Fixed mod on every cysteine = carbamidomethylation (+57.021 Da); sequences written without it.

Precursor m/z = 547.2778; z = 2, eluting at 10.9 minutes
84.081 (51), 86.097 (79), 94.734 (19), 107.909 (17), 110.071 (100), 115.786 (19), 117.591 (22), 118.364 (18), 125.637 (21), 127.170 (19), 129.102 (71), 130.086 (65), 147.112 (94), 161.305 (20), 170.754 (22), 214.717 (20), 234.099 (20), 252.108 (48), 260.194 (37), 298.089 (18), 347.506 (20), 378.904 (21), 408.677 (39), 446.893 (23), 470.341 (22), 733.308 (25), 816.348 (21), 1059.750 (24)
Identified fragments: 147.112: y(1) +K, 260.194: y(2) +I, 252.108: b(3) +GGH, 733.308: b(7), 129.102: y(1)-H2O, 130.086: y(1)-NH3, 234.099: b(3)-H2O, 816.348: b(8)-H2O, 408.677: b(8)-H2O^2+, 84.081: imm K-NH3, 86.097: imm L/I, 110.071: imm H
Candidates, best first:
1) GGHSHWATIK [0.90]
Chemical formula: C49H72N16O13 | Error: -5.0 ppm | Matched intensity: 67% | Cleavages seen: 4 of 9 | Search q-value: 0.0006 | Protein: Probable transcriptional regulatory protein NITMOv2_0348 (NITMOv2_0348, A0A0K2G732) | Organism: Nitrospira moscoviensis

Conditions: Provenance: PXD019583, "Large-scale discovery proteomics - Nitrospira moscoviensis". This one is from Nitrospira moscoviensis. Sample details: run type: fraction series; strain: M-1; genome: NZ_CP011801.1; material: cells; medium: NOB mineral salts medium with nitrite; setting: membrane bioreactor, steady state; extract: soluble protein fraction, high pH reversed-phase fractionated; fraction: high pH fraction 5. Digestion enzyme: trypsin. Data acquired on Q Exactive.